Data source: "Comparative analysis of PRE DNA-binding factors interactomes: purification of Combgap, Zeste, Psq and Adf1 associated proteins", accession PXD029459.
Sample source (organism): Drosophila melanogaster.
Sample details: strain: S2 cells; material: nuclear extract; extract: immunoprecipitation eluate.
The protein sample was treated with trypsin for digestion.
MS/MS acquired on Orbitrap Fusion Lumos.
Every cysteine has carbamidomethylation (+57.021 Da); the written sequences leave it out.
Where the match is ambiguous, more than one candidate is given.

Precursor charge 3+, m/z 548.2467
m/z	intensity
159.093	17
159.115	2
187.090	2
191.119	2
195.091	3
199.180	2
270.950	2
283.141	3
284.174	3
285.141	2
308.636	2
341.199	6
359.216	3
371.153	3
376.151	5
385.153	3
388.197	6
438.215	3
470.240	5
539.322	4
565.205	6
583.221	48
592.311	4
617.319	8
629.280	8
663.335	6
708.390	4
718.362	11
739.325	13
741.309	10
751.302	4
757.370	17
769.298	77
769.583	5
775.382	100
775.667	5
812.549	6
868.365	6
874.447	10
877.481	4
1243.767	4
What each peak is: y2+ at 284.17, y3+ at 341.20, y4+ at 470.24, y5+ at 617.32, y6+ at 718.36, y7+ at 775.38, y7++ at 388.20, y8+ at 874.45, b2+ at 195.09, b6+ at 583.22, b7+ at 769.30, b7++ at 385.15, b8+ at 868.37, y7-H2O+ at 757.37, b6-H2O+ at 565.21, b7-H2O+ at 751.30, b7-H2O++ at 376.15, imm(W) at 159.09
Proposed sequence: HGDTGDWVGTFEGHK
ID confidence: 0.99
PTMs: none
Molecular formula: C72H99N21O24
Calculated monoisotopic mass: 1641.7172 Da
Intensity explained: 77%
Cleavages seen: 9 of 14
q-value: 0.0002
Protein match: Serine-threonine kinase receptor-associated protein (wmd, Q9W1N4)
Position in protein: 48-62
Neutral mass: 1641.718 Da